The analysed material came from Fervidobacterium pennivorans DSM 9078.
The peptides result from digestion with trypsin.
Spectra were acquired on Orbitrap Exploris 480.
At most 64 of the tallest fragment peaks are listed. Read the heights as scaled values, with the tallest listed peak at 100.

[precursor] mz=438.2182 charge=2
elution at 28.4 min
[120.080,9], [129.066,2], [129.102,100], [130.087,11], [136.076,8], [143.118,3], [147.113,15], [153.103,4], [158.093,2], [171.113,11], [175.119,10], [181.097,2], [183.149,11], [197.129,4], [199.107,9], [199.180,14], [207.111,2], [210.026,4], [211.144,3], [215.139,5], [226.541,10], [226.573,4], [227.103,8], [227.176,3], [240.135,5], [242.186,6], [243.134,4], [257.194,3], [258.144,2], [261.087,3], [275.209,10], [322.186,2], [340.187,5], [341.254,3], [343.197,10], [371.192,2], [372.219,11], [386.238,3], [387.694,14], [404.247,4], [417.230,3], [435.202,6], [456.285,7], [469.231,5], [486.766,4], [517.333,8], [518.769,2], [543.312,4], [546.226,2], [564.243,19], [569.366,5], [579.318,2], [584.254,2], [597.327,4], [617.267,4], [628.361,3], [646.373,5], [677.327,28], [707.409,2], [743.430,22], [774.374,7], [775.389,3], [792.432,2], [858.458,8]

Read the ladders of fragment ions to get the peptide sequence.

The 2+ precursor at m/z 438.2182 corresponds to a neutral mass of 874.422 Da.

y series read C-terminus first; origin at water plus a proton (19.018):
y1 175.119: +156.101 = R
y3 435.202: +260.083 = tentatively E + M, order unknown
y4 564.243: +129.041 = E
y5 677.327: +113.084 = L/I
y6 774.374: +97.047 = P
The last y ion falls 101.06 short of MH+, which corresponds to T

The steps fix TPLE<gap 260.083>R, where a mass stands for residues that they leave open. Each L may be isoleucine.

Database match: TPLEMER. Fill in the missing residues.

The gap of 260.083 is ME, calculated 260.083.
Total: 874.422 Da calculated, 874.422 Da from the precursor.

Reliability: 0.98
Fragment annotation: 677.327 y5, 564.243 y4, 387.694 y6^2+, 171.113 a2, 175.119 y1, 199.107 b2, 774.374 y6, 435.202 y3, 340.187 int. PLE, 158.093 y1-NH3, 181.097 b2-H2O